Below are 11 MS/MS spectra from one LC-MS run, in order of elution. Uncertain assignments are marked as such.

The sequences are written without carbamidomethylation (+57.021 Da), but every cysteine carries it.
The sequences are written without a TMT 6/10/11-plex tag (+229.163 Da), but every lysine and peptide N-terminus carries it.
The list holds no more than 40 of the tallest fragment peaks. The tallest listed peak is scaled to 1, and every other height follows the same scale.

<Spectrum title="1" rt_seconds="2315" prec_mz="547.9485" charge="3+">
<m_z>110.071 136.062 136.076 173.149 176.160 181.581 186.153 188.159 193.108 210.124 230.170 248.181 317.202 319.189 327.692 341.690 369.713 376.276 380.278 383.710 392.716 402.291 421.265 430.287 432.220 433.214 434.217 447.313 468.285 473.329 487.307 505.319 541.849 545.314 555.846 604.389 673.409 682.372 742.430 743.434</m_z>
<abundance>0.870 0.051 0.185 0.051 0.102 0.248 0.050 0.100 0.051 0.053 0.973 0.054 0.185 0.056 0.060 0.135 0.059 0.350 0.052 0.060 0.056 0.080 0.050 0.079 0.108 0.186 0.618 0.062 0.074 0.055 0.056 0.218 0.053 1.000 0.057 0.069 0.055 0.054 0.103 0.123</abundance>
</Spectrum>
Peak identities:
376.276  y1+ +K
505.319  y2+ +E
604.389  y3+ +V
317.202  b1+ +S
430.287  b2+ +L
545.314  b3+ +D
682.372  b4+ +H
341.690  b4++
487.307  y2-H2O+
673.409  y4-H3PO4+
402.291  a2+
110.071  Imm-H
230.170  whole tag
Putative IDs:
1. SLDHTSS[Phospho]VEK with an M+1 precursor, 40%
2. SLDHT[Phospho]SSVEK with an M+1 precursor, 30%
3. SLDHTS[Phospho]SVEK with an M+1 precursor, 20%

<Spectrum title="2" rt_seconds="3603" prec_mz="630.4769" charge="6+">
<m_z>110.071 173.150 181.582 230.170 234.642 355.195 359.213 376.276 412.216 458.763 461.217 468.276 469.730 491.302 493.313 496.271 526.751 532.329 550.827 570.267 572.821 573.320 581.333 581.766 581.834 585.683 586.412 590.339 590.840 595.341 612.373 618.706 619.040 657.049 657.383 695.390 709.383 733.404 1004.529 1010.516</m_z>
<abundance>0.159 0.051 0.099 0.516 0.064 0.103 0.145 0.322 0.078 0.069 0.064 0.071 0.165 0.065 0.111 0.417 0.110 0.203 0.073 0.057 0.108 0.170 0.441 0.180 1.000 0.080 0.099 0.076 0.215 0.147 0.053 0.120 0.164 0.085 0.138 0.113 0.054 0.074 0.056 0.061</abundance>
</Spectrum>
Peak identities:
376.276  y1+ +K
491.302  y2+ +D
493.313  y4++ +KH
550.827  y5++ +D
359.213  b1+ +E
496.271  b2+ +H
595.341  b3+ +V
709.383  b4+ +N
355.195  b4++
412.216  b5++ +N
469.730  b6++ +D
526.751  b7++ +N
570.267  b8++ +S
461.217  b6-NH3++
468.276  a2+
110.071  Imm-H
230.170  whole tag
Putative IDs:
1. EHVNNDNSNNNNDDVS[Phospho]LKDDKHDK with an M+1 precursor, 75%
2. EHVNNDNS[Phospho]NNNNDDVSLKDDKHDK with an M+1 precursor, 10%

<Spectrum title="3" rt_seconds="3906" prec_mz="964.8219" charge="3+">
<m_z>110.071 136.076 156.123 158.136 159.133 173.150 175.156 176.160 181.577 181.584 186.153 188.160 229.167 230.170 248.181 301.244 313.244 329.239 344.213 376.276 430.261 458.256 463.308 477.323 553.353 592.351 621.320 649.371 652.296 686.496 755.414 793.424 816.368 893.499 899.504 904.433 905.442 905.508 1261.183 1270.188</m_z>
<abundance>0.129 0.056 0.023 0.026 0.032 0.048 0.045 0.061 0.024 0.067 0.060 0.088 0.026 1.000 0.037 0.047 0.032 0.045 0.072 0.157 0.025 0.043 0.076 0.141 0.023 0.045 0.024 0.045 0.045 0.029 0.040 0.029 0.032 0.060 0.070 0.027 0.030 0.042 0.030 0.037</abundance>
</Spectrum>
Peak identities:
376.276  y1+ +K
477.323  y2+ +T
592.351  y3+ +D
649.371  y4+ +G
553.353  y6++ +VK
329.239  b1+ +V
686.496  b2+ +K
301.244  a1+
136.076  Imm-Y
230.170  whole tag
Putative IDs:
1. VKS[Phospho]EEYEESS[Phospho]VKGDTK with an M+1 precursor, 20%
2. VKS[Phospho]EEY[Phospho]EESSVKGDTK with an M+1 precursor, 15%
3. VKSEEY[Phospho]EESS[Phospho]VKGDTK with an M+1 precursor, 15%
4. VKS[Phospho]EEYEES[Phospho]SVKGDTK with an M+1 precursor, 15%

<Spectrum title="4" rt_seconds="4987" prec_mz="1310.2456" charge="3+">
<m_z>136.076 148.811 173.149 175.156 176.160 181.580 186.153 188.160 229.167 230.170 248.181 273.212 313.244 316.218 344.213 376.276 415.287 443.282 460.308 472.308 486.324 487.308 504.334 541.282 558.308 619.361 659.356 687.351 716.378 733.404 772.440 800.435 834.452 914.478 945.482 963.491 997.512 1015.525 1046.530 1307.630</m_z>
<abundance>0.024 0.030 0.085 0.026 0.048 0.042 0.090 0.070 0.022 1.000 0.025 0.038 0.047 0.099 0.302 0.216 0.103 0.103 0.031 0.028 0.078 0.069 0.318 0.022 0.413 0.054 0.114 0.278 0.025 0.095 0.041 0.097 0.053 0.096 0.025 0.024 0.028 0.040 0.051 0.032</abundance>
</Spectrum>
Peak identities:
376.276  y1+ +K
504.334  y2+ +Q
619.361  y3+ +D
733.404  y4+ +N
834.452  y5+ +T
963.491  y6+ +E
344.213  b1+ +N
443.282  b2+ +V
558.308  b3+ +D
687.351  b4+ +E
800.435  b5+ +I
914.478  b6+ +N
1015.525  b7+ +T
1307.630  b9+ +YE
486.324  y2-H2O+
487.308  y2-NH3+
716.378  y4-NH3+
945.482  y6-H2O+
1046.530  y7-CH4SO+
541.282  b3-NH3+
997.512  b7-H2O+
316.218  a1+
415.287  a2+
659.356  a4+
772.440  a5+
472.308  int(KN)
136.076  Imm-Y
230.170  whole tag
Putative IDs:
1. NVDEINTYEKNS[Phospho]TFS[Phospho]NNNDM[Oxidation]ETNDQK with an M+1 precursor, 40%
2. NVDEINTYEKNS[Phospho]T[Phospho]FSNNNDM[Oxidation]ETNDQK with an M+1 precursor, 25%
3. NVDEINTYEKNST[Phospho]FS[Phospho]NNNDM[Oxidation]ETNDQK with an M+1 precursor, 25%

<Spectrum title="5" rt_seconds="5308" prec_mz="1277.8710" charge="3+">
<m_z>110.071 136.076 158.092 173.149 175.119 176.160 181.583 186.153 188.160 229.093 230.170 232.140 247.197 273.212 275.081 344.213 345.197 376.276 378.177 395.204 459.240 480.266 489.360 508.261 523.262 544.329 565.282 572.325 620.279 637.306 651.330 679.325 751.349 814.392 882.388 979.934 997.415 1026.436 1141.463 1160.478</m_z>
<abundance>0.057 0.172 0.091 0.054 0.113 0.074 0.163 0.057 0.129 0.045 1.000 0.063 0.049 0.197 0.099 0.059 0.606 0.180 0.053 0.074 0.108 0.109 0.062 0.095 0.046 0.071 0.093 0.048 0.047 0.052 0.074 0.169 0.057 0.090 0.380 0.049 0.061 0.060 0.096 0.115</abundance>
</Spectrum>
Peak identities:
175.119  y1+ +R
232.140  y2+ +G
395.204  y3+ +Y
523.262  y4+ +Q
637.306  y5+ +N
751.349  y6+ +N
882.388  y7+ +M
997.415  y8+ +D
1160.478  y9+ +Y
345.197  b1+ +D
508.261  b2+ +Y
565.282  b3+ +G
679.325  b4+ +N
158.092  y1-NH3+
378.177  y3-NH3+
620.279  y5-NH3+
1026.436  b7-H3PO4+
1141.463  b8-H3PO4+
814.392  b10-H3PO4++
979.934  b13-H3PO4++
480.266  a2+
651.330  a4+
229.093  int(NN)
275.081  int(CN)
544.329  int(KEG)
136.076  Imm-Y
230.170  whole tag
Putative IDs:
1. DYGNYS[Phospho]DDKEGCNINCNIYDMNNQYGR with an M+1 precursor, 98%

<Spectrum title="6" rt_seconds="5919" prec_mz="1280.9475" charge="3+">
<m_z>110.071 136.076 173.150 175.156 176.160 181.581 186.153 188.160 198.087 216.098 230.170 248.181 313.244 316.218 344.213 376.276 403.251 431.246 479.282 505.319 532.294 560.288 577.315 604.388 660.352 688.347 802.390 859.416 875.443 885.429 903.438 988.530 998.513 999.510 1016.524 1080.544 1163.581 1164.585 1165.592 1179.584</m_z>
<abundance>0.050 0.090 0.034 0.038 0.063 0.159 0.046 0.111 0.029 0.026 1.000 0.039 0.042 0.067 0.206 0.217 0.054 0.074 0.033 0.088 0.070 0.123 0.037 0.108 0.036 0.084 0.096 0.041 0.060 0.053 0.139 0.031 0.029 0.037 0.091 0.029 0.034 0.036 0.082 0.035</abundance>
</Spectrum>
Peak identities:
376.276  y1+ +K
505.319  y2+ +E
604.388  y3+ +V
344.213  b1+ +N
431.246  b2+ +S
560.288  b3+ +E
688.347  b4+ +Q
802.390  b5+ +N
903.438  b6+ +T
1016.524  b7+ +I
1179.584  b8+ +Y
1080.544  y7-H3PO4+
885.429  b6-H2O+
998.513  b7-H2O+
316.218  a1+
403.251  a2+
532.294  a3+
660.352  a4+
875.443  a6+
988.530  a7+
198.087  int(NT-H2O)
216.098  int(NT)
136.076  Imm-Y
230.170  whole tag
999.510  b7-H2O+ isotope
Putative IDs:
1. NSEQNTIYNNS[Phospho]SITNTIKTS[Phospho]EYDVEK with an M+1 precursor, 20%
2. NSEQNTIYNNSS[Phospho]ITNTIKTS[Phospho]EYDVEK with an M+1 precursor, 20%
3. NSEQNTIYNNSSITNT[Phospho]IKTS[Phospho]EYDVEK with an M+1 precursor, 10%
4. NSEQNTIYNNSSITNTIKT[Phospho]S[Phospho]EYDVEK with an M+1 precursor, 10%

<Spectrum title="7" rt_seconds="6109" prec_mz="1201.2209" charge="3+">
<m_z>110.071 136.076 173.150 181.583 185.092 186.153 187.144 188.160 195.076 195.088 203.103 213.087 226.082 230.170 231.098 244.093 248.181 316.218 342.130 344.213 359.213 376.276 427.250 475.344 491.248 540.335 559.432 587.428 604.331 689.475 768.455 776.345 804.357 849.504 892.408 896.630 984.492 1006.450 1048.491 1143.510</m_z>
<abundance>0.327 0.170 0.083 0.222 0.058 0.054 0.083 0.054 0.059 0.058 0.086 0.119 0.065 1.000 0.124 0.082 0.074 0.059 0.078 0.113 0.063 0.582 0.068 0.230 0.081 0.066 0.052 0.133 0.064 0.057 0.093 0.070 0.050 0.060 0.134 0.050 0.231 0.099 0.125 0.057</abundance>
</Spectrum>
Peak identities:
376.276  y1+ +K
475.344  y2+ +V
689.475  y4+ +TI
849.504  y5+ +C
344.213  b1+ +N
491.248  b2+ +M[Oxidation]
604.331  b3+ +L
1048.491  b7+
427.250  b2-CH4SO+
540.335  b3-CH4SO+
984.492  b7-CH4SO+
316.218  a1+
136.076  Imm-Y
230.170  whole tag
Putative IDs:
1. NM[Oxidation]LSNQDIY[Phospho]NETENINDSTTECTIVK with an M+1 precursor, 25%
2. NM[Oxidation]LSNQDIYNETENINDS[Phospho]TTECTIVK with an M+1 precursor, 20%
3. NM[Oxidation]LSNQDIYNETENINDST[Phospho]TECTIVK with an M+1 precursor, 15%
4. NM[Oxidation]LSNQDIYNETENINDSTT[Phospho]ECTIVK with an M+1 precursor, 10%

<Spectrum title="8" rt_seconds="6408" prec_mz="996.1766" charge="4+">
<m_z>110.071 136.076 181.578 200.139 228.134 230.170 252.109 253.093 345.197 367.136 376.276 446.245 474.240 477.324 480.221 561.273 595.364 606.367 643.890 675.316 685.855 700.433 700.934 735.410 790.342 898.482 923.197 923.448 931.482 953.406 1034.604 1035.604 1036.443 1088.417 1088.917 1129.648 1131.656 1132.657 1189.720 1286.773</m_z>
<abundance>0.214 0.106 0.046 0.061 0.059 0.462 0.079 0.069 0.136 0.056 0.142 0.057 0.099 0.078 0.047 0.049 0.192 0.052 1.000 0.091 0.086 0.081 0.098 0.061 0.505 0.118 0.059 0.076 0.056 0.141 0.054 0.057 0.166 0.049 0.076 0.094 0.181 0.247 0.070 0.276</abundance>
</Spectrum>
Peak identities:
376.276  y1+ +K
477.324  y2+ +T
606.367  y3+ +E
735.410  y4+ +E
1189.720  y6+ +PK
595.364  y6++
1286.773  y7+ +P
643.890  y7++
700.433  y8++ +I
345.197  b1+ +D
474.240  b2+ +E
561.273  b3+ +S
675.316  b4+ +N
790.342  b5+ +D
953.406  b6+ +Y
1036.443  b7-H3PO4+
446.245  a2+
200.139  int(NL-CO)
228.134  int(NL)
252.109  int(HN)
253.093  int(DH)
367.136  int(DHN)
480.221  int(DHNL)
110.071  Imm-H
136.076  Imm-Y
230.170  whole tag
700.934  y8++ isotope
Putative IDs:
1. DESNDYT[Phospho]S[Phospho]S[Phospho]EDEFDDHNLIPPKEETK, 85%

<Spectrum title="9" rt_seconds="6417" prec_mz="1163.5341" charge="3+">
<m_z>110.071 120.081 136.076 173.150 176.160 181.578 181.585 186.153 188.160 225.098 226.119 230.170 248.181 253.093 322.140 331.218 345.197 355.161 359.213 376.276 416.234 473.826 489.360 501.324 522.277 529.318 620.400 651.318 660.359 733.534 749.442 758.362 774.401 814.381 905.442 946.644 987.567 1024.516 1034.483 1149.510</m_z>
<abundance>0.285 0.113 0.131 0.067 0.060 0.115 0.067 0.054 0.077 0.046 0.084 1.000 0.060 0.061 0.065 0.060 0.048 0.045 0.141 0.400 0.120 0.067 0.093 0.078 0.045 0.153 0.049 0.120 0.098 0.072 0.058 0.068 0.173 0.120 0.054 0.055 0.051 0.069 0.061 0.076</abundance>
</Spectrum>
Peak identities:
376.276  y1+ +K
733.534  y2+ +K
946.644  y4+ +NV
473.826  y4++
359.213  b1+ +E
416.234  b2+ +G
529.318  b3+ +L
660.359  b4+ +M
774.401  b5+ +N
905.442  b6+ +M
1034.483  b7+ +E
1149.510  b8+ +D
331.218  a1+
501.324  a3+
230.170  whole tag
Putative IDs:
1. EGLMNMEDS[Phospho]SNVNLS[Phospho]EGTEDNVKK with an M+1 precursor, 15%
2. EGLMNMEDSS[Phospho]NVNLS[Phospho]EGTEDNVKK with an M+1 precursor, 15%
3. EGLMNMEDS[Phospho]S[Phospho]NVNLSEGTEDNVKK with an M+1 precursor, 10%
4. EGLMNMEDSSNVNLS[Phospho]EGT[Phospho]EDNVKK with an M+1 precursor, 10%

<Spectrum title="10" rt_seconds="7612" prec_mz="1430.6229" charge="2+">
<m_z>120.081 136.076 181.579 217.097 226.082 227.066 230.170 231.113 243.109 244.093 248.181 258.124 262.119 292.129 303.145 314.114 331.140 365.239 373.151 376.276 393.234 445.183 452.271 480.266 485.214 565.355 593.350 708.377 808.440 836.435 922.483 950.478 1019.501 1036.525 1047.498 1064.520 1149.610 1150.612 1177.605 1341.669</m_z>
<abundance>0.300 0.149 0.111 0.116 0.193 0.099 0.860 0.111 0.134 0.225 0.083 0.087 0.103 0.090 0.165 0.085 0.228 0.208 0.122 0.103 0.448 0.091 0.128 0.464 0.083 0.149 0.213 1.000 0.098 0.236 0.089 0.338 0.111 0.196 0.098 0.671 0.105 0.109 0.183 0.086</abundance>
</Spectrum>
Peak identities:
393.234  b1+ +Y
480.266  b2+ +S
593.350  b3+ +L
708.377  b4+ +D
836.435  b5+ +Q
950.478  b6+ +N
1064.520  b7+ +N
1177.605  b8+ +I
244.093  y2-H2O+
1047.498  b7-NH3+
365.239  a1+
452.271  a2+
565.355  a3+
808.440  a5+
922.483  a6+
1036.525  a7+
1149.610  a8+
243.109  int(QN)
262.119  int(FN)
292.129  int(YQ)
120.081  Imm-F
136.076  Imm-Y
230.170  whole tag
1150.612  a8+ isotope
Putative IDs:
1. YSLDQNNIYQQANS[Phospho]FNQFNEN, 70%
2. YSLDQNNIY[Phospho]QQANSFNQFNEN, 15%

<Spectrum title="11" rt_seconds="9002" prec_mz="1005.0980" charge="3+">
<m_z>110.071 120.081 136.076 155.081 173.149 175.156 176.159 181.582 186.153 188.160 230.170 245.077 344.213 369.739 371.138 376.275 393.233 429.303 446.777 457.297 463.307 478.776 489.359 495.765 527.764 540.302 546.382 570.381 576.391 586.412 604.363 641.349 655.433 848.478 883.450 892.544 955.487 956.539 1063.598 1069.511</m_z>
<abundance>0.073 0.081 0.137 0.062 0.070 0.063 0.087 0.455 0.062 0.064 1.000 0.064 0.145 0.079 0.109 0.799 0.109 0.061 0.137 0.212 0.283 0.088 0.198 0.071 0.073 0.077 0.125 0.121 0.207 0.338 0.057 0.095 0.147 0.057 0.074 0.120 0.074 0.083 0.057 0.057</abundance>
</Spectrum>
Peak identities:
376.275  y1+ +K
489.359  y2+ +I
586.412  y3+ +P
527.764  y7++
393.233  b1+ +Y
540.302  b2+ +F
641.349  b3+ +T
883.450  b5+ +QN
1069.511  b7+ +AD
655.433  y4-H3PO4+
956.539  y7-H3PO4+
478.776  y7-H3PO4++
495.765  y7-CH4SO++
120.081  Imm-F
136.076  Imm-Y
230.170  whole tag
Putative IDs:
1. YFTQNADDS[Phospho]NS[Phospho]DIVPGM[Oxidation]S[Phospho]PIK, 85%

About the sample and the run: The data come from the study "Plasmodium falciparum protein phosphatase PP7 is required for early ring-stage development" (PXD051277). Species of origin: Plasmodium falciparum 3D7. The study examines the role of the calcium-dependent phosphatase PP7 in asexual blood-stage Plasmodium falciparum using a rapamycin-inducible DiCre gene disruption line. Schizonts from vehicle (DMSO) and rapamycin-treated PP7-HA:loxP parasites (five replicates each) were pooled into one TMT10plex set for phosphoproteomics, so each run mixes both conditions. Experimental condition: strain: 3D7 DiCre PP7-HA:loxP; material: schizonts (saponin-lysed parasite pellet); medium: RPMI 1640 with Albumax II in human erythrocytes; extract: SMOAC phosphopeptide enrichment, basic reversed-phase fractionation; tmt channels: vehicle (DMSO) vs rapamycin-induced PP7 disruption, 5 each; fraction: fraction 4. The sample was digested using trypsin. How were the spectra acquired? On Orbitrap Eclipse, using HCD.